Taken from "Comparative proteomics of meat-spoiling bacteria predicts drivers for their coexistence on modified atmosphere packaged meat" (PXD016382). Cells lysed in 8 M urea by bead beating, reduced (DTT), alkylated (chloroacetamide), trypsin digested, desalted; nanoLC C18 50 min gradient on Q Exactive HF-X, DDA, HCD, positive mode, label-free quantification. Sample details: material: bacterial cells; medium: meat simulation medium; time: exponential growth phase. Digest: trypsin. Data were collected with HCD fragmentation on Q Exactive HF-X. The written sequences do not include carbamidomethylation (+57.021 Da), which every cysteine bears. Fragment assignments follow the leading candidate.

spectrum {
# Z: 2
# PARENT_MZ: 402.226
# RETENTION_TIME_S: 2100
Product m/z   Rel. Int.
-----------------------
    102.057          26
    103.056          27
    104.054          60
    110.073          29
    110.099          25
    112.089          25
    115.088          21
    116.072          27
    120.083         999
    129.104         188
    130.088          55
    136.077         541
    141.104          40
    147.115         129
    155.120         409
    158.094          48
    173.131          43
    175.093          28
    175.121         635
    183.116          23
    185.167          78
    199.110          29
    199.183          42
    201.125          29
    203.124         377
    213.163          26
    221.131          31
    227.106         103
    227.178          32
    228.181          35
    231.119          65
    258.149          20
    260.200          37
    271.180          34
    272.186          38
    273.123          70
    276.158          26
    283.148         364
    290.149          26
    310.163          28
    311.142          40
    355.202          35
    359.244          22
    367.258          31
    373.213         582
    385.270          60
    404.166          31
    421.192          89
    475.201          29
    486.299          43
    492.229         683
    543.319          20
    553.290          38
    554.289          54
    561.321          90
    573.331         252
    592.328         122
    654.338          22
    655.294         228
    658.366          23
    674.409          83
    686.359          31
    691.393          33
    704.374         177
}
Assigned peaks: y1 +K 147.115, y2 +E 276.158, y3 +P 373.213, y4 +L 486.299, y5 +S 573.331, y6 +M 704.374, b2 +VM 231.119, y1-H2O 129.104, y1-NH3 130.088, y2-H2O 258.149, y3-H2O 355.202, y6-H2O 686.359, a2 203.124, immonium E 102.057, immonium M 104.054
Candidates, best first:
1. VMSLPEK (0.99)
Modifications: none | Chemical formula: C35H62N8O11S | Calculated mass: 802.4259 Da | Order not shown by the fragments: none